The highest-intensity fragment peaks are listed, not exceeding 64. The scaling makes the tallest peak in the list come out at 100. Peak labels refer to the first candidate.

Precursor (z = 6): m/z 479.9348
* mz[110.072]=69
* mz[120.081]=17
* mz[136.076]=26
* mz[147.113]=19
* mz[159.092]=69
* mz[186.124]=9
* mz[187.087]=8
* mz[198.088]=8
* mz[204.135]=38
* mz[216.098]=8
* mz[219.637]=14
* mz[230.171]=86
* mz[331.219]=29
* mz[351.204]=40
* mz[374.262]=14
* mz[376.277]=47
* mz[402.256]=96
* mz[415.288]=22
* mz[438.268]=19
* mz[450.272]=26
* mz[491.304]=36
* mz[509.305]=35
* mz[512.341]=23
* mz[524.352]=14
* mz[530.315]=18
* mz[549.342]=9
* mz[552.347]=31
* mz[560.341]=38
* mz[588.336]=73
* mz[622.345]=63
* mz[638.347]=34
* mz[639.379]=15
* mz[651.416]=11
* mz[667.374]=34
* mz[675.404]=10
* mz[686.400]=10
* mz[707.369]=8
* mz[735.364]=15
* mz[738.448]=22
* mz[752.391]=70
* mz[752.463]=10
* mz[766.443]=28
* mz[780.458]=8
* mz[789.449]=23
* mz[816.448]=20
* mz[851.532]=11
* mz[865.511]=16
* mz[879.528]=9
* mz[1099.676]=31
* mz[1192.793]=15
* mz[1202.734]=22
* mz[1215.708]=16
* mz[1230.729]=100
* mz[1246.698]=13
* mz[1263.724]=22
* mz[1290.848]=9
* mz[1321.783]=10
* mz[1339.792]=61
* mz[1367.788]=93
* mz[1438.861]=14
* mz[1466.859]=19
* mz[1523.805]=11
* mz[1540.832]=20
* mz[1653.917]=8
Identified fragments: y(1) at 376.277 | y(2) at 491.304 | y(3) at 622.345 | b(2) at 438.268 | b(2) 2+ at 219.637 | b(3) at 509.305 | b(4) at 638.347 | b(5) at 752.391 | b(8) at 1263.724 | b(10) at 1540.832 | b(11) at 1653.917 | b(5)-NH3 at 735.364 | b(8)-NH3 at 1246.698 | b(10)-NH3 at 1523.805 | int PGK[TMT6plex] at 512.341 | int PGK[TMT6plex]Y at 675.404 | int PGK[TMT6plex]YN at 789.449 | immonium H at 110.072 | immonium Y at 136.076 | tag ion at 230.171
Candidates:
* [TMT6plex]-HAAENPGK[TMT6plex]YNILGTNTIMDK[TMT6plex] (confident)
Modified residues: a TMT 6/10/11-plex tag on the N-terminus, a TMT 6/10/11-plex tag on K8 and a TMT 6/10/11-plex tag on K20
Chemical formula: C118[13C]12H211N30[15N]3O37S
Calculated mass: 2873.5678 Da
Error: -0.9 ppm
Explained intensity: 35%
Bonds covered: 10 of 19
From protein: Heterogeneous nuclear ribonucleoprotein U (HNRNPU, Q00839)
Protein's organism: Homo sapiens
Observed mass: 2873.565 Da
Order not shown by the fragments: H1-A2, P6-K8, Y9-N10, L12-I17

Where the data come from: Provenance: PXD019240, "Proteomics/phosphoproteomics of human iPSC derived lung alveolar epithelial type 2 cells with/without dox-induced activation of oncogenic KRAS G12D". The sample was obtained from Homo sapiens. Sample details: strain: iPSC line with NKX2-1 GFP and SFTPC tdTomato reporters; material: iPSC-derived alveolar epithelial type 2 cells; genotype: doxycycline-inducible KRAS G12D in AAVS1; extract: whole proteome; tmt mix: doxycycline vs vehicle. The protease here was trypsin. Data were collected on Q Exactive HF-X. Note that fragments of known charge are reported as if singly charged.